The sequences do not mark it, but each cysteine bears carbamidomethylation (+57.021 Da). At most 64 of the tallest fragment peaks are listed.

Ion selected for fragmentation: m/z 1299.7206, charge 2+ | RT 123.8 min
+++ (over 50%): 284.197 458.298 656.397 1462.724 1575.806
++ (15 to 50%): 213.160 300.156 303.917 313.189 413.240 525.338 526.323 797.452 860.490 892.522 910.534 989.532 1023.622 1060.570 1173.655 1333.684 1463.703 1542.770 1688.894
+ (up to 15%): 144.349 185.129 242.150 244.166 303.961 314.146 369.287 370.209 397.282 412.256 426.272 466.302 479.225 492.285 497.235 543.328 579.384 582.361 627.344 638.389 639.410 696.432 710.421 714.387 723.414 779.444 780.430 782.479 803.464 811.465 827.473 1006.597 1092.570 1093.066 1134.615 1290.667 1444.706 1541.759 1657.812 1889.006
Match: LVALQGQSLILECIAEGFPTPTIK, probability 99%
Mods: only the fixed ones
Chemical formula: C118H196N28O35S
Mass error: +4.9 ppm
Backbone bonds with an ion: 18 of 23
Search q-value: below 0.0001
Order not fixed by the main ion series: L1-V2, P19-T20, P21-K24
Fragment annotation:
mz,ion
656.397,y6
458.298,y4
1575.806,y14
284.197,b3
1462.724,y13
860.490,y8
1333.684,y12
1060.570,y10
1688.894,y15
989.532,y9
1023.622,b10
525.338,b5
213.160,b2
910.534,b9
313.189,internal-ALQ
1173.655,y11
797.452,b8
892.522,b9-18
397.282,b4
803.464,y7
369.287,a4
242.150,internal-LQ
638.389,y6-18
185.129,internal-AL
582.361,b6
1093.066,y20-17^2+
314.146,internal-QGQ
412.256,internal-VALQ
710.421,b7
779.444,b8-18
1889.006,y17
780.430,b8-17
1006.597,b10-17
370.209,internal-ALQG
1444.706,y13-18
1092.570,y20-18^2+
Apparently also in the isolation window: DLAILLGMLDPVEKDANNMPVTAR [z=2] - b3 300.156, b4 413.240, b5 526.323, y5 543.328, b6 639.410, b7 696.432, b8 827.473

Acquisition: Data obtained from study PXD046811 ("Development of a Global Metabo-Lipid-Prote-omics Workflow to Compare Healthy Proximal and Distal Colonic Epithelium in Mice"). The origin of the sample is Mus musculus. Proteins were subjected to digestion with trypsin. The mass spectrometer used was Q Exactive HF-X, with HCD as the fragmentation method.